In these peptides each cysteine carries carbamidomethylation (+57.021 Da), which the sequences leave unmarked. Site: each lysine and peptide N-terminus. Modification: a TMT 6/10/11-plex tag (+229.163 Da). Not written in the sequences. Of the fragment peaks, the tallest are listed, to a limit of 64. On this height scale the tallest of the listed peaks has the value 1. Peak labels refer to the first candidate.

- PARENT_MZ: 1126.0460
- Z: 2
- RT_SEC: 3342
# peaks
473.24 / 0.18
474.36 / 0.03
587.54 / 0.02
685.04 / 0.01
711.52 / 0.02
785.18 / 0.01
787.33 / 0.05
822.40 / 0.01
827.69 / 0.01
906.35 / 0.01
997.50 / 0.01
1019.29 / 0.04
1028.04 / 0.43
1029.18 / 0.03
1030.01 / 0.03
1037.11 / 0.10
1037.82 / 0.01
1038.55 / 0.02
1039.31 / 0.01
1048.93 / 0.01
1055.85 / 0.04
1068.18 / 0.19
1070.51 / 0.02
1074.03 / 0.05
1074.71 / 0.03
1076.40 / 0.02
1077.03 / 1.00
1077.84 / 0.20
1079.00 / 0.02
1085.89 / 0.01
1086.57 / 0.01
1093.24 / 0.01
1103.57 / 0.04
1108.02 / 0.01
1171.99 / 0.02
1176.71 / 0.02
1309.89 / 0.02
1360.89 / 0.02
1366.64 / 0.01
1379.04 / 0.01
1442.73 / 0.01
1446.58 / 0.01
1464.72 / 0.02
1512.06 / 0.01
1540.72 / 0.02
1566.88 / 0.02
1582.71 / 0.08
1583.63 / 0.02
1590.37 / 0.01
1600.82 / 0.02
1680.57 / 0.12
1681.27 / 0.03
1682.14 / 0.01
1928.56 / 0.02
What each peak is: 473.24: y2; 711.52: y4; 787.33: b3; 1366.64: y11-H3PO4; 1055.85: b7-H3PO4; 1442.73: b10-H3PO4; 1680.57: b12-H3PO4; 1077.03: precursor-H3PO4++; 474.36: y2 isotope
Rank 1: KAEGAGT[Phospho]EEEGT[Phospho]PK
Chance of being right: 90%
Modifications: phosphorylation on T7 and phosphorylation on T12 | Calculated monoisotopic mass: 2250.0791 Da | Precursor error: -0.7 ppm | Explained intensity: 45% | Source protein: Brain acid soluble protein 1 (Basp1, Q91XV3) | Protein positions: 25-38 | Organism: Mus musculus | Measured neutral mass: 2250.077 Da | Stretches of unproven order: K1-E3, G4-E10, G11-T12, P13-K14

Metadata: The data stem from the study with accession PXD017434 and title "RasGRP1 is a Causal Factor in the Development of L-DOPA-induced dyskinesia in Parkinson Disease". The material is from Mus musculus. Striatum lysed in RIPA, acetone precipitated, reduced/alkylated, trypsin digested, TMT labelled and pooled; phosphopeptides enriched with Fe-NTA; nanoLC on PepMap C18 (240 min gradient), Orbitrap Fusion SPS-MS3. The sample: material: striatum; treatment: L-DOPA; extract: phosphopeptide enrichment (Fe-NTA). The digest was prepared with trypsin. Fragmentation: CID; instrument: Orbitrap Fusion. Fragment masses are of low resolution, good to about 0.5 m/z.